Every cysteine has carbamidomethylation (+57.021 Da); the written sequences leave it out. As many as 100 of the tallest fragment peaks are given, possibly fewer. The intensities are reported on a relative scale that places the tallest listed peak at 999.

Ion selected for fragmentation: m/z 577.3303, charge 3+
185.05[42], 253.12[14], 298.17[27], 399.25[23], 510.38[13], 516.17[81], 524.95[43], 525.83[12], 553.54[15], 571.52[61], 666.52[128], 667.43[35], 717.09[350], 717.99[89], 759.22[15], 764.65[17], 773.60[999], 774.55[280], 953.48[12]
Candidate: ALITPADFKDDAIIVK
Assignment confidence: highly likely
Modified residues: none
Molecular formula: C80H132N18O24
Precursor error: +1.7 ppm
Share of listed intensity explained: 74%
Bonds covered: 4 of 15
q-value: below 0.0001
Protein: Tyrosine--tRNA ligase (tyrS, A0ABT5USK4)
Residues: 381-396
Protein's organism: Eubacterium limosum
Measured neutral mass: 1728.969 Da
Order taken from the database: A1-L2, P5-D7, F8-K16
Peak identities: b(2) at 185.05, b(3) at 298.17, b(4) at 399.25, y(9)(2+) at 524.95, precursor-18(3+) at 571.52, y(12)(2+) at 666.52, y(13)(2+) at 717.09, y(14)(2+) or y(7) at 773.60

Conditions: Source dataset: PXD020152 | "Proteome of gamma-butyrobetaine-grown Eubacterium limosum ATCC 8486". Source organism: Eubacterium limosum. The peptides come from proteins digested with trypsin. The experiment used Orbitrap Fusion as its mass spectrometer. Fragments were measured at unit resolution, so match them within 0.5 m/z.